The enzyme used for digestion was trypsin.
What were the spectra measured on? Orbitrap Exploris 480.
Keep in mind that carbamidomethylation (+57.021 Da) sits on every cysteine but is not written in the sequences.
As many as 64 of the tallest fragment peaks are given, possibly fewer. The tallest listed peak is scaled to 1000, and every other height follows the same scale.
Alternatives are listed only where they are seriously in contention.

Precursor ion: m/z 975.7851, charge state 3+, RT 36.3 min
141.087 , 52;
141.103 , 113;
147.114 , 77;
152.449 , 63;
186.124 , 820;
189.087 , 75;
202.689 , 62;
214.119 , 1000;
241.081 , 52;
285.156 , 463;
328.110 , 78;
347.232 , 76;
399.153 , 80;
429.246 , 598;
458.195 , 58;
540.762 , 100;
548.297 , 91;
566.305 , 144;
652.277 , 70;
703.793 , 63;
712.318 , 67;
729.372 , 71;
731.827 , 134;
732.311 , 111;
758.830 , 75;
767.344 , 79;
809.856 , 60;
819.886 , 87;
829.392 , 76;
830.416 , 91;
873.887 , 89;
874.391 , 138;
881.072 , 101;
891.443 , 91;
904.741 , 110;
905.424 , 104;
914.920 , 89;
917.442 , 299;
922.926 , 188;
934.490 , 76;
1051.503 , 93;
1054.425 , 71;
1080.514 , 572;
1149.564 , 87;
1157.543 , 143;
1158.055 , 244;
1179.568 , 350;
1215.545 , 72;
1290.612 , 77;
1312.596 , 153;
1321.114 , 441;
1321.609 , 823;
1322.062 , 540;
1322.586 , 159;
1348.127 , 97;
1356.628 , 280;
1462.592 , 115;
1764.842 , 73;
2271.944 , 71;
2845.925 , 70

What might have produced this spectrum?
{"NVAPDDPDHSITGGNQQVYSTYHPNAK": 0.99}

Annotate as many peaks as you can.
147.114 y1
429.246 y4
566.305 y5
729.372 y6
830.416 y7
917.442 y8
1080.514 y9
540.762 y9++
1179.568 y10
1764.842 y16
1051.503 y19++
1157.543 y21++
1321.114 y24++
881.072 y24+++
1356.628 y25++
214.119 b2
285.156 b3
809.856 b16++
873.887 b17++
1290.612 y11-NH3
874.391 y16-NH3++
1312.596 y24-NH3++
1348.127 y25-NH3++
914.920 b18-NH3++
186.124 a2
189.087 internal-ST
399.153 internal-APDD
1158.055 y21++ isotope
1321.609 y24++ isotope